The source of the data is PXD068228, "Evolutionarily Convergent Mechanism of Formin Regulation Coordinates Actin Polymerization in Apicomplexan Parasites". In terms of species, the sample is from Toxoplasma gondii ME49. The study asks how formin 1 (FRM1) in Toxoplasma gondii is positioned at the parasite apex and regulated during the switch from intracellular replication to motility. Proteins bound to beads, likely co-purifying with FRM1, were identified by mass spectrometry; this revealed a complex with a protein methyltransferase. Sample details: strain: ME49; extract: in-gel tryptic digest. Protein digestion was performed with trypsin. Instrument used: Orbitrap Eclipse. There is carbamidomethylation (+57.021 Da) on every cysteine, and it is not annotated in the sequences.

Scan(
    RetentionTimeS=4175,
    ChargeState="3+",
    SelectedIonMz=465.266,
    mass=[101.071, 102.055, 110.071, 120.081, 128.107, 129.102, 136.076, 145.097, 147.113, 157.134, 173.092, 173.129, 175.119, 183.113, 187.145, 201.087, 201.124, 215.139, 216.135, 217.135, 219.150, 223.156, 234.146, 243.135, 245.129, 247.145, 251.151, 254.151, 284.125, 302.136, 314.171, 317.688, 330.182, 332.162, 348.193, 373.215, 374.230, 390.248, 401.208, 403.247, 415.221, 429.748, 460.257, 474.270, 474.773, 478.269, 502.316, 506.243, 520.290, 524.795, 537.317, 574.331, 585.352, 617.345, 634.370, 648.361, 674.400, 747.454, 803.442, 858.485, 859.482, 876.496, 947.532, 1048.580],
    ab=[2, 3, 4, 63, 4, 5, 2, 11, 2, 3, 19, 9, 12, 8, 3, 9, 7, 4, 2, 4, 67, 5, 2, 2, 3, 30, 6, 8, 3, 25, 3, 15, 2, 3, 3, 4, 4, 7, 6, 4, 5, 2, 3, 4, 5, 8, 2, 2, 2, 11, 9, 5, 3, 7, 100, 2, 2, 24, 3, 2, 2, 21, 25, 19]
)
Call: VFVTAELPFSKR
ID confidence: 0.99
Modifications: none
Calculated monoisotopic mass: 1392.7765 Da
Cleavages seen: 9 of 11
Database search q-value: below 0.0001
Protein: Large ribosomal subunit protein eL22 (TGRH88_031200, A0A7J6K8Z6)
Observed mass: 1392.776 Da
Peak labels: 102.06 imm(E) | 120.08 imm(F) | 145.10 internal TA-CO | 173.09 internal TA | 173.13 internal VT-CO | 175.12 y1 | 183.11 internal VT-H2O | 201.09 internal AE | 201.12 internal VT | 215.14 internal EL-CO | 216.14 internal SK | 217.14 internal PF-CO | 219.15 a2 | 243.14 internal EL | 245.13 internal PF | 247.15 b2 | 284.13 internal TAE-H2O | 302.14 internal TAE | 314.17 internal AEL | 317.69 y5++ | 330.18 internal FVT-H2O | 332.16 internal PFS | 348.19 internal FVT | 374.23 y6++ | 390.25 y3 | 401.21 internal VTAE | 415.22 internal TAEL | 429.75 y7-H2O++ | 460.26 internal PFSK | 474.27 y8++ | 520.29 y4-NH3 | 524.80 y9++ | 537.32 y4 | 574.33 y10++ | 617.35 y5-NH3 | 634.37 y5 | 747.45 y6 | 858.49 y7-H2O | 859.48 y7-H2O isotope | 876.50 y7 | 947.53 y8 | 1048.58 y9